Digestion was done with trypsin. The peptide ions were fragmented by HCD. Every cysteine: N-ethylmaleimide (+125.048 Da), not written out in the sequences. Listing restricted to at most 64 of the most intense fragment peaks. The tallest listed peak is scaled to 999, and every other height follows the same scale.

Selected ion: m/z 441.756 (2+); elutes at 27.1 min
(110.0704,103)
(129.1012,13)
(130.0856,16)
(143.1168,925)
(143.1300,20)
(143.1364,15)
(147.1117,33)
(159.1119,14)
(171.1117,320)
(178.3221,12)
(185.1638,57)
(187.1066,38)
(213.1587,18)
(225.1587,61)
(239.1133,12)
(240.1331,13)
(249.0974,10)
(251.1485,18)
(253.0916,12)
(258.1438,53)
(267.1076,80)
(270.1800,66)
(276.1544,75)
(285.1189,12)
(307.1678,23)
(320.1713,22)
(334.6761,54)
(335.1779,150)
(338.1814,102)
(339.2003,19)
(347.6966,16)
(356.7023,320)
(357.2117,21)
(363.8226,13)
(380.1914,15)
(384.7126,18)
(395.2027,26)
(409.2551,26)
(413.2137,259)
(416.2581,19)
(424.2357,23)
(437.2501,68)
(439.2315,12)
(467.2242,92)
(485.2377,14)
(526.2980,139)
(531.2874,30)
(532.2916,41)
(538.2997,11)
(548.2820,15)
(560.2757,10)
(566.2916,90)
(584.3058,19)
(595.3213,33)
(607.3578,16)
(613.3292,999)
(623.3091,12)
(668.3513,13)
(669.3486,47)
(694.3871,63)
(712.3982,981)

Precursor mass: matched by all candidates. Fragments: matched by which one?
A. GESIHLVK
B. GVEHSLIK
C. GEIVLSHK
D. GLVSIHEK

D, which is GLVSIHEK. A count of matched b and y ions gives 1 for A, 2 for B, 1 for C and 12 for D.

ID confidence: 0.99
Peak annotations:
ion	m/z
y1	147.1117
y2	276.1544
y3	413.2137
y4	526.2980
y5	613.3292
y5++	307.1678
y6	712.3982
y6++	356.7023
b2	171.1117
b3	270.1800
b4	357.2117
b6	607.3578
y1-H2O	129.1012
y1-NH3	130.0856
y2-H2O	258.1438
y3-H2O	395.2027
y5-H2O	595.3213
y6-H2O	694.3871
y6-H2O++	347.6966
b4-H2O	339.2003
a2	143.1168
int. VS-CO	159.1119
int. LV-CO	185.1638
int. VS	187.1066
int. LV	213.1587
int. HE-CO	239.1133
int. HE-H2O	249.0974
int. IH	251.1485
int. HE	267.1076
int. SIH-H2O	320.1713
int. SIH	338.1814
int. IHE	380.1914
int. VSIH	437.2501
int. SIHE	467.2242
imm H	110.0704